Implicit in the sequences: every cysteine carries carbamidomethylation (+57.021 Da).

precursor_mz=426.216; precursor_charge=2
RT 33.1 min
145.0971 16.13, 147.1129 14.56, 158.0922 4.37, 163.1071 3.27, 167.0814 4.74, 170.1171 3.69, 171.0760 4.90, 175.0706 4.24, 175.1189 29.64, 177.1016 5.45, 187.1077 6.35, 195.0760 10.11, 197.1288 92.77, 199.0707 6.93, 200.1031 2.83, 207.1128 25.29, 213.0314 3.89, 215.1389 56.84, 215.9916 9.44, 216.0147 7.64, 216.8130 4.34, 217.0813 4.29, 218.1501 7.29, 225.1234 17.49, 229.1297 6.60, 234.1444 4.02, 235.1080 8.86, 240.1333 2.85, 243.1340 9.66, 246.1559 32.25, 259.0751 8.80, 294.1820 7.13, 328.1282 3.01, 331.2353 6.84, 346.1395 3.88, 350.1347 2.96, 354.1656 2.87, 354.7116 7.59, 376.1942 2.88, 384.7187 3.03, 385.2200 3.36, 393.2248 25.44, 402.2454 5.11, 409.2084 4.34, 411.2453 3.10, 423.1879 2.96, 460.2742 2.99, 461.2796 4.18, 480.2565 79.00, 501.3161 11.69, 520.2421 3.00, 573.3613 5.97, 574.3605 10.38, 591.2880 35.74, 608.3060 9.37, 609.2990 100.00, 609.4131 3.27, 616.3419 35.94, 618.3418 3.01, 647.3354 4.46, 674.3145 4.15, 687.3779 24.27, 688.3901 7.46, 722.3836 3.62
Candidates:
  EIESFAR, confident, 99%
PTMs: none; Calculated mass: 850.4185 Da; Intensity explained: 53%; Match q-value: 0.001; From protein: Glutathione peroxidase 7 (GPX7, A6QLY2); Position in protein: 98-104; Protein's organism: Bos taurus; Precursor neutral mass: 850.417 Da; Order taken from the database: none
Explained peaks:
175.1189 → y1
246.1559 → y2
393.2248 → y3
480.2565 → y4
609.2990 → y5
722.3836 → y6
243.1340 → b2
158.0922 → y1-NH3
229.1297 → y2-NH3
376.1942 → y3-NH3
591.2880 → y5-H2O
225.1234 → b2-H2O
354.1656 → b3-H2O
215.1389 → a2
199.0707 → int(ES-H2O)
207.1128 → int(SF-CO)
217.0813 → int(ES)
235.1080 → int(SF)

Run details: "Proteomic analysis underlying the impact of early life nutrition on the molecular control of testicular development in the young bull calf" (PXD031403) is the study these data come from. The specimen is from Bos taurus. Sample details: material: testes parenchyma. Digestion was done with trypsin. The mass spectrometer used was Q Exactive, with HCD as the fragmentation method.